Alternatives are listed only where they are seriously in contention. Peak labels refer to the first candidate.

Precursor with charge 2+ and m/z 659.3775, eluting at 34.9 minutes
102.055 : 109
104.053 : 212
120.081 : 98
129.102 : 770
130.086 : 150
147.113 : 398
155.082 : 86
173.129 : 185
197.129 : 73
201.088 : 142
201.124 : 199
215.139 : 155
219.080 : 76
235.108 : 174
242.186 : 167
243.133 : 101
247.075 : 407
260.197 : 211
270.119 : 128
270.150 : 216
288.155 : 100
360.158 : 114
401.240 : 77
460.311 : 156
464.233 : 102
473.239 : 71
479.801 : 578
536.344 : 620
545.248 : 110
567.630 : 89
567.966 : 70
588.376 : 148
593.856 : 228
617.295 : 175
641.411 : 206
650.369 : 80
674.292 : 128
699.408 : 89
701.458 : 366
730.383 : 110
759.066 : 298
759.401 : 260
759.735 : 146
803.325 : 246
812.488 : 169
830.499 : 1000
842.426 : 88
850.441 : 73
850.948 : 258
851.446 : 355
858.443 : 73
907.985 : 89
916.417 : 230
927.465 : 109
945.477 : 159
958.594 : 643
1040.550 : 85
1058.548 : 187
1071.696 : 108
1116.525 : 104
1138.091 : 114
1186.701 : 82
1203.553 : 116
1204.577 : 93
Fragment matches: 147.11 = y1 +K, 260.20 = y2 +I, 460.31 = y4 +SL, 588.38 = y5 +Q, 701.46 = y6 +I, 830.50 = y7 +E, 958.59 = y8 +K, 479.80 = y8 2+, 536.34 = y9 2+ +I, 1186.70 = y10 +D, 593.86 = y10 2+, 247.08 = b2 +MD, 360.16 = b3 +I, 617.30 = b5 +KE, 730.38 = b6 +I, 858.44 = b7 +Q, 945.48 = b8 +S, 473.24 = b8 2+, 1058.55 = b9 +L, 129.10 = y1-H2O, 130.09 = y1-NH3, 242.19 = y2-H2O, 812.49 = y7-H2O, 927.47 = b8-H2O, 464.23 = b8-H2O 2+, 1040.55 = b9-H2O, 219.08 = a2, 650.37 = p-H2O 2+, 173.13 = int(SL-CO), 201.12 = int(SL), 215.14 = int(EI-CO), 243.13 = int(EI), 102.06 = imm(E), 104.05 = imm(M)
Top hit: MDIKEIQSLIK
Estimated confidence: 0.99
Precursor mass error: +2.3 ppm
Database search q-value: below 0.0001
Source protein: Biotin carboxyl carrier protein of acetyl-CoA carboxylase (Celly_1267, F0RGR6)
Position in protein: 1-11
Observed mass: 1316.740 Da
Order not shown by the fragments: none

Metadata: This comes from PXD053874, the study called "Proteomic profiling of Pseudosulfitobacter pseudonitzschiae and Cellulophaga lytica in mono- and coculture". The study covers Cellulophaga lytica and Pseudosulfitobacter pseudonitzschiae. The digestion used trypsin. Instrument: Orbitrap Exploris 480, HCD.